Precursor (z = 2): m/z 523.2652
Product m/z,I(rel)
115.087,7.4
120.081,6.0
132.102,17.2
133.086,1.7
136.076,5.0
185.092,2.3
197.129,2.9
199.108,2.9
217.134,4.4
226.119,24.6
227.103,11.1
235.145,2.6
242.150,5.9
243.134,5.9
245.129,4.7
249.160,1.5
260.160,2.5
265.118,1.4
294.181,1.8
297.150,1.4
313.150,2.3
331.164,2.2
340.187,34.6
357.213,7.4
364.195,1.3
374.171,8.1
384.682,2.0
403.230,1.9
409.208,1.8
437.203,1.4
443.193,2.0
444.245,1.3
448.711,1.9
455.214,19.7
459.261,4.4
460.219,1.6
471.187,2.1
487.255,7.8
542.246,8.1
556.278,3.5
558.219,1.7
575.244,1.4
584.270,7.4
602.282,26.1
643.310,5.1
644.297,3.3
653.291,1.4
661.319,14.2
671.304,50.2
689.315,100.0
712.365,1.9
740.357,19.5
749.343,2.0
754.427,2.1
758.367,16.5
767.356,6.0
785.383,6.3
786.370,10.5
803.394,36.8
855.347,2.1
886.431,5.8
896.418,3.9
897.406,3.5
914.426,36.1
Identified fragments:
mz,ion
132.102,y1 +L
260.160,y2 +Q
357.213,y3 +P
444.245,y4 +S
245.129,b2 +FP
374.171,b3 +E
487.255,b4 +L
602.282,b5 +D
689.315,b6 +S
786.370,b7 +P
914.426,b8 +Q
242.150,y2-H2O
243.134,y2-NH3
340.187,y3-NH3
542.246,y5-NH3
584.270,b5-H2O
671.304,b6-H2O
896.418,b8-H2O
897.406,b8-NH3
217.134,a2
459.261,a4
661.319,a6
758.367,a7
886.431,a8
185.092,int. SP
199.108,int. PE-CO
226.119,int. PQ
227.103,int. PE
313.150,int. SPQ
455.214,int. PELD
120.081,imm F
Proposed peptide: FPELDSPQL (very likely); else PFELDSPQL (long shot)
These differ by one swap of neighbours.
Modified residues: none
Matched intensity: 77%
Backbone bonds with an ion: 7 of 8
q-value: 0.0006
Protein: Protein mono-ADP-ribosyltransferase PARP4 (PARP4, Q9UKK3)
Location: 1429-1437
Species: Homo sapiens
Neutral mass: 1044.516 Da
Order taken from the database: F1-P2

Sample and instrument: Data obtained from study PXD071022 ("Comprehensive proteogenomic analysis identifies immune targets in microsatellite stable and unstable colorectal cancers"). Derived from Homo sapiens. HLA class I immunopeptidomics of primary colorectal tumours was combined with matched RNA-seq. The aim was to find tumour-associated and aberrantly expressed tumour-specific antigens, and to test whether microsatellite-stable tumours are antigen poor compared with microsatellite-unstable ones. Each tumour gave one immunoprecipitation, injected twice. The sample: material: primary tumor tissue (large intestine); clinical group: colorectal adenocarcinoma; extract: HLA class I peptides (W6/32 immunoprecipitation). Measurement was carried out with no protease digestion. Run on Orbitrap Ascend.